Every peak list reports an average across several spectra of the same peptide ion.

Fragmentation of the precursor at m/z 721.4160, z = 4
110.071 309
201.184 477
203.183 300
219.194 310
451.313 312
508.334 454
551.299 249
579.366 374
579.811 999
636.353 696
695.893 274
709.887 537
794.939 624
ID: [iTRAQ8plex]-FQGVVEHGLFLGMATSVIIAGK[iTRAQ8plex] (confidence 90%)
Intensity explained: 77% | Taxon: Arabidopsis thaliana | Residues whose order the peaks leave open: F1-H7, L11-G12, M13-I19
Explained peaks:
mz,ion
579.811,b8²⁺
636.353,b9²⁺
794.939,b12²⁺
709.887,b10²⁺
508.334,y2
579.366,y3
451.313,y1
110.071,immonium H
551.299,b7²⁺

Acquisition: The sample analysed here came from Arabidopsis thaliana. Precursors were fragmented using HCD.